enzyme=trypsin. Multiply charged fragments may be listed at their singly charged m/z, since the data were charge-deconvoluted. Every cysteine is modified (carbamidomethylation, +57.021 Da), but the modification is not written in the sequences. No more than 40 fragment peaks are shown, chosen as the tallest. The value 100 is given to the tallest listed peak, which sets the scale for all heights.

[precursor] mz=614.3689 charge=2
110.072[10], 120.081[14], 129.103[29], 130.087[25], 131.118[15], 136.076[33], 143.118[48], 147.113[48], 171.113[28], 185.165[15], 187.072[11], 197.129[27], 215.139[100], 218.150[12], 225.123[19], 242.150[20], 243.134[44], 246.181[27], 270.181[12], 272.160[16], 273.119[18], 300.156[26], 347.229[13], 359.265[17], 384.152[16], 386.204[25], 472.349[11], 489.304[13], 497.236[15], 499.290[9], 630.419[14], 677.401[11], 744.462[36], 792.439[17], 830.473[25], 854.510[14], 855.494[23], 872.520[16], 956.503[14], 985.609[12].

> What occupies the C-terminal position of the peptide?
K (lysine).

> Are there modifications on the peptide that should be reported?
No modifications to list.

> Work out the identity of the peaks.
147.113 y1, 246.181 y2, 359.265 y3, 472.349 y4, 630.419 y6, 744.462 y7, 872.520 y8, 985.609 y9, 243.134 b2, 129.103 y1-18, 130.087 y1-17, 854.510 y8-18, 855.494 y8-17, 225.123 b2-18, 215.139 a2, 242.150 int LQ, 272.160 int SAL, 273.119 int NSA, 386.204 int NSAL

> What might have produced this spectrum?
* ELLQNSALIVK: confident

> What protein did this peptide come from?
Heat shock protein 75 kDa, mitochondrial (Hsp75, A0A5Q0TYX0, Spodoptera frugiperda), residues 411 to 421 (shared; other genes: 2).